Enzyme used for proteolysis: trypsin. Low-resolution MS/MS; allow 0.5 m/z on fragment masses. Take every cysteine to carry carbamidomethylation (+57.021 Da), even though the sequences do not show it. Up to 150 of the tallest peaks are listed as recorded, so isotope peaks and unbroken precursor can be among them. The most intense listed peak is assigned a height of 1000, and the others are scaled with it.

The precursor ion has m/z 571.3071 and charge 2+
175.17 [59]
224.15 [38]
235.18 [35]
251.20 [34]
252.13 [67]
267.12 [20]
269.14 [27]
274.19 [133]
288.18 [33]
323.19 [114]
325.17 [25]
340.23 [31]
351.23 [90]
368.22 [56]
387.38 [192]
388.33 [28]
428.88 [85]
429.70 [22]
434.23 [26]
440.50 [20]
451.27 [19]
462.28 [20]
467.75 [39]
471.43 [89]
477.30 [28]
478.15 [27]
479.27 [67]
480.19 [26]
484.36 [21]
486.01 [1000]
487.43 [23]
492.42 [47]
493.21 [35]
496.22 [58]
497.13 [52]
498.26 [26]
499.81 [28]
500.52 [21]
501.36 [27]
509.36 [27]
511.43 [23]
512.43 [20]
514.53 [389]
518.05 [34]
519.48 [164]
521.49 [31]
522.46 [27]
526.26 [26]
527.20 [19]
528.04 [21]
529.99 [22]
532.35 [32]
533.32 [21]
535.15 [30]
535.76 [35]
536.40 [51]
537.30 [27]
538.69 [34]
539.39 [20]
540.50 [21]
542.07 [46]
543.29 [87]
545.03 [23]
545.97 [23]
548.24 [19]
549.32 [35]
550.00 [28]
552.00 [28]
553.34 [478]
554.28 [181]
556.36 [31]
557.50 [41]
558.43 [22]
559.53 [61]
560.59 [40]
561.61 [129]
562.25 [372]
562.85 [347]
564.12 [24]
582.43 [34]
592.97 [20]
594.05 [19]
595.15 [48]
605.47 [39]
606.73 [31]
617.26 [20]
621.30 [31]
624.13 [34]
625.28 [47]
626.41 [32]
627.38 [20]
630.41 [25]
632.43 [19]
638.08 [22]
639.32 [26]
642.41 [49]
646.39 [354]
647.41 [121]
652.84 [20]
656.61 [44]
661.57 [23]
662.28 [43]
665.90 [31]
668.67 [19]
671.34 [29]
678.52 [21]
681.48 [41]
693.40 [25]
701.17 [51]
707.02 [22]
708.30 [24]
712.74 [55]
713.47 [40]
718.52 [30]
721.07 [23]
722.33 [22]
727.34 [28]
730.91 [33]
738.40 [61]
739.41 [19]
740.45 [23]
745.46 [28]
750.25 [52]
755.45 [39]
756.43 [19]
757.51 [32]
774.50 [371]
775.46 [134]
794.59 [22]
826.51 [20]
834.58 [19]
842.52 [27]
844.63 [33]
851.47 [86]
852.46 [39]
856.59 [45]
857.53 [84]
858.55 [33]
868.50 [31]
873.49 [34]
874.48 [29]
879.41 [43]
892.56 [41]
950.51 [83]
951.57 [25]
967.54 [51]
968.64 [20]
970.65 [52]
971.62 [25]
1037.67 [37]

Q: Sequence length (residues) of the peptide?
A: 10 amino acid residues.

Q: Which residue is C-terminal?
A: Arginine (R).

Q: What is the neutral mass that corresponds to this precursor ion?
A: It is 1140.600 Da, since (m/z − 1.00728) × 2 gives that value.

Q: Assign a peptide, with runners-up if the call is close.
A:
* NGPVQCVIVR (99%)

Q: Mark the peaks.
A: [(175.17, "y1"), (251.20, "b3-H2O"), (252.13, "b3-NH3"), (269.14, "b3"), (274.19, "y2"), (340.23, "a4"), (351.23, "b4-NH3"), (368.22, "b4"), (387.38, "y3"), (388.33, "y3+i"), (486.01, "y8(2+)"), (496.22, "b5"), (514.53, "y9(2+)"), (562.25, "precursor-H2O(2+)"), (646.39, "y5"), (647.41, "y5+i"), (755.45, "b7"), (774.50, "y6"), (775.46, "y6+i"), (851.47, "b8-NH3"), (852.46, "b8-NH3+i"), (868.50, "b8"), (873.49, "y7"), (950.51, "b9-NH3"), (951.57, "b9-NH3+i"), (967.54, "b9"), (968.64, "b9+i"), (970.65, "y8"), (971.62, "y8+i")]

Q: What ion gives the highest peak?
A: Assignment for m/z 486.01: y8(2+), i.e. the last 8 residues (PVQCVIVR), charge 2+.

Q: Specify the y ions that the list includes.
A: y1, y2, y3, y5, y6, y7, y8 and y9.

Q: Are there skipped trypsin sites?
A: Zero.